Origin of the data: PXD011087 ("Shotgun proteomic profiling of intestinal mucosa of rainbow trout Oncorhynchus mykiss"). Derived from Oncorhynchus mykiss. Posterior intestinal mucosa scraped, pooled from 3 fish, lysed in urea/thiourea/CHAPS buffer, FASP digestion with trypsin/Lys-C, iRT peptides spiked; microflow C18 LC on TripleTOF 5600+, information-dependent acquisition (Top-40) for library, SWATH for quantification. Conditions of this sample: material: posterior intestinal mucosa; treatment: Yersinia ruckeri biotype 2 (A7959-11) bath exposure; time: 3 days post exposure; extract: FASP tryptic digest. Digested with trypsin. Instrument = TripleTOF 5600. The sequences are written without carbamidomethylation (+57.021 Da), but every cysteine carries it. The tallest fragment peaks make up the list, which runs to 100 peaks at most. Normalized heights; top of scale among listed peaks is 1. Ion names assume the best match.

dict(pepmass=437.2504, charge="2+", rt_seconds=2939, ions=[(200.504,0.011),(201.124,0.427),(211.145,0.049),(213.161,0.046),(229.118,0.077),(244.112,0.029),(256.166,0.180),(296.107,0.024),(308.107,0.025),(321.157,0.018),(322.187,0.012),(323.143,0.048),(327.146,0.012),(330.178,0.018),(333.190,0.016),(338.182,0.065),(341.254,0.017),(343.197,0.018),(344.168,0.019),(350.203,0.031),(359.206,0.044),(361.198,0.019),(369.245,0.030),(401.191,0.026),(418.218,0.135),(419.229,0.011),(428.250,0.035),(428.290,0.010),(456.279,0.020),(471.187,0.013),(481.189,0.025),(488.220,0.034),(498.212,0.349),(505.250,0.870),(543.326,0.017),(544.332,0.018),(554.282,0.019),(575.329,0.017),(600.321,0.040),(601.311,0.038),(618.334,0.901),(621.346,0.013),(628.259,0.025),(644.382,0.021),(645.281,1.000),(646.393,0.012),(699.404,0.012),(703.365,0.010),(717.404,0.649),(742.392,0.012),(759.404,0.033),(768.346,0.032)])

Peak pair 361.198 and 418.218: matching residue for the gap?
Delta = 57.020; match: glycine (G) (residue mass 57.021).

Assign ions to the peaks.
y5 618.33
y4 505.25
y6 717.40
internal-LS 201.12
b3 256.17
y3 418.22
internal-VL 213.16
y6++ 359.21
y5-H2O 600.32
y5-NH3 601.31
prec-H2O++ 428.25
y4-NH3 488.22
y6-H2O++ 350.20
b4 369.25
y3-NH3 401.19
b5 456.28
y2-NH3 344.17
y2 361.20
a4 341.25

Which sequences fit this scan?
GVVLSGWR - 0.99

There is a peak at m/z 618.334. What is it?
m/z: 618.334 | Ion: y5 | Description: the last 5 residues (LSGWR), charge 1+

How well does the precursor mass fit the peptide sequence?
Calc. m/z 437.2507, error -0.7 ppm.